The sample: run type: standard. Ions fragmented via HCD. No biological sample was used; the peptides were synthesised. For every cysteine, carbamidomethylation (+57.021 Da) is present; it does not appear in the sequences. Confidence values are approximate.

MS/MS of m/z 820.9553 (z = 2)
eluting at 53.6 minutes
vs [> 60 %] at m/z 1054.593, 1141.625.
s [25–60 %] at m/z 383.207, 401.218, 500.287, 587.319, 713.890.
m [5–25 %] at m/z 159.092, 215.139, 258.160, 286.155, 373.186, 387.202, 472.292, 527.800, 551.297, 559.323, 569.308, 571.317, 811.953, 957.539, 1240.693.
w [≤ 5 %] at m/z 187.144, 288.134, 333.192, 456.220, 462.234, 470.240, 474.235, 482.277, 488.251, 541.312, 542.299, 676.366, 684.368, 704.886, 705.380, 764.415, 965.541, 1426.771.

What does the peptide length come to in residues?
Residues: 14.

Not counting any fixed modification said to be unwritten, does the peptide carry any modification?
None to report.

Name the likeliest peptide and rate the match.
ITWVSPPAITLEWK (prob. 99%)

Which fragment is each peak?
1054.593 = y9; 1141.625 = y10; 500.287 = b4; 713.890 = y12^2+; 383.207 = b3-H2O; 587.319 = b5; 401.218 = b3; 569.308 = b5-H2O; 1240.693 = y11; 472.292 = a4; 159.092 = imm. W; 286.155 = WV internal; 811.953 = parent-H2O^2+; 527.800 = y9^2+; 258.160 = WV-CO internal; 571.317 = y10^2+; 373.186 = WVS internal; 957.539 = y8; 559.323 = a5; 215.139 = b2; 387.202 = TWV internal; 288.134 = TW internal; 705.380 = y12-NH3^2+; 676.366 = y5; 764.415 = y13^2+; 1426.771 = y12; 470.240 = WVSP internal; 333.192 = y2; 474.235 = TWVS internal; 482.277 = b4-H2O; 704.886 = y12-H2O^2+; 187.144 = a2; 965.541 = b9; 684.368 = b6; 462.234 = y3

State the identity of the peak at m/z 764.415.
m/z 764.415 represents y13^2+, namely the last 13 residues (TWVSPPAITLEWK), charge 2+.